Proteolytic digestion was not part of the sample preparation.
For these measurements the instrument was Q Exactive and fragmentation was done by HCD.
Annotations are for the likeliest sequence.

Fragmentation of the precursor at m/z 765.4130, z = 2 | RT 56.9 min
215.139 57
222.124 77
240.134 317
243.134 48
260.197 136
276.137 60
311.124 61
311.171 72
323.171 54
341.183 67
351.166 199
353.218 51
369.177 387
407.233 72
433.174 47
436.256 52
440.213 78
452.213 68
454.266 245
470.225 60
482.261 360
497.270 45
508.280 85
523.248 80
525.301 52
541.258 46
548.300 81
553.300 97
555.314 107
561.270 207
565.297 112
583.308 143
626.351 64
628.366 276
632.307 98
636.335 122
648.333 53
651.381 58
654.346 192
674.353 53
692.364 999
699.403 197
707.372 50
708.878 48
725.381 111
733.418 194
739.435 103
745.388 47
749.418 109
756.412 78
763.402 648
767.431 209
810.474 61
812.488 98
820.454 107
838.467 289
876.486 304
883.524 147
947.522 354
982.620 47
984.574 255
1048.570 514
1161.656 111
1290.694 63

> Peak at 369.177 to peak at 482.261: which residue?
Observed 113.084, residue mass 113.084, matched to leucine or isoleucine (L/I).

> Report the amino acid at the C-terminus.
Leucine or isoleucine, L/I.

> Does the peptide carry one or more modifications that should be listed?
Yes. What should be reported: cyclisation to pyroglutamate on the N-terminus and oxidation on M12.

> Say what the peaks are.
y2 +KI 260.197, y3 +M(+15.99) 407.233, y4 +T 508.280, y6 +PS 692.364, y7 +A 763.402, y8 +L 876.486, y9 +A 947.522, y10 +T 1048.570, y11 +I 1161.656, y12 +E 1290.694, b2 +(-17.03)-QK 240.134, b3 +E 369.177, b4 +I 482.261, b5 +T 583.308, b6 +A 654.346, b7 +L 767.431, b8 +A 838.467, y6-CH4SO 628.366, y6-H2O 674.353, y7-CH4SO 699.403, y7-H2O 745.388, y8-CH4SO 812.488, y9-CH4SO 883.524, y10-CH4SO 984.574, b2-H2O 222.124, b3-H2O 351.166, b5-H2O 565.297, b6-H2O 636.335, b7-H2O 749.418, b8-H2O 820.454, b11-H2O++ 553.300, a3 341.183, a4 454.266, a5 555.314, a6 626.351, a7 739.435, a8 810.474, prec-CH4SO++ 733.418, prec-H2O++ 756.412, int IT 215.139, int EI 243.134, int M(+15.99)K 276.137, int ALAP 353.218, int PSTM(+15.99) 433.174, int PSTM(+15.99)K 561.270

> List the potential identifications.
(-17.03)-QKEITALAPSTM(+15.99)KI
Conf.: 0.99

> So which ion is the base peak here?
The signal at m/z 692.364 corresponds to y6, namely the last 6 residues (PSTMKI), charge 1+.

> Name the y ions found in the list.
y2, y3, y4, y6, y7, y8, y9, y10, y11 and y12.

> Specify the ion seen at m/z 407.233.
m/z 407.233 represents y3, namely the last 3 residues (MKI), charge 1+.